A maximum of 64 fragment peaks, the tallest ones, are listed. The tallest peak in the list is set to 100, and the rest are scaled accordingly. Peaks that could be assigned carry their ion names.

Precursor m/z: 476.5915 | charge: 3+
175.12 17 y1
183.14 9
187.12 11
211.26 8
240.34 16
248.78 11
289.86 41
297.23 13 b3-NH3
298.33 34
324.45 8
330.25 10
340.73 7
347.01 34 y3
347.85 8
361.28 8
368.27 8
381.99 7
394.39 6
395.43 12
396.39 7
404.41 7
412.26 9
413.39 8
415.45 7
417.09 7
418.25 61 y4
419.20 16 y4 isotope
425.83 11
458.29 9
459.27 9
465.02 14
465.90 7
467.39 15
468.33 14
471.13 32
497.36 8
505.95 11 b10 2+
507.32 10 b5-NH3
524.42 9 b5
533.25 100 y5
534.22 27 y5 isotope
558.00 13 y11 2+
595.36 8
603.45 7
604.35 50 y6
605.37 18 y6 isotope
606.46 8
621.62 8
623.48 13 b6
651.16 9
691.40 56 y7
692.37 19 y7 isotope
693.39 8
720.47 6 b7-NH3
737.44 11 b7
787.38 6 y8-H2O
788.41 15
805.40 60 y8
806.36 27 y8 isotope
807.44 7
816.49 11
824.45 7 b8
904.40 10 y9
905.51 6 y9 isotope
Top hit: KGKPIVNSADAGDR
Match probability: 99%
Mods: none; Molecular formula: C59H102N20O21; Calculated monoisotopic mass: 1426.7528 Da; Precursor mass error: -0.1 ppm; Intensity explained: 57%; Backbone bonds with an ion: 9 of 13; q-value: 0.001; Specificity: one end was not made by the enzyme; Order taken from the database: K1-K3, P4-I5, G12-D13

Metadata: Conditions of this sample: organism: enrichment culture (Acetobacterium wieringae and Comamonas sp.); material: cells; medium: H2/bicarbonate minimal medium; treatment: no isoprene; time: 10 days. Peptides were produced with trypsin as the protease. Recorded with HCD fragmentation (instrument: Orbitrap Fusion Lumos). MS2 resolution: low (0.5 m/z tolerance).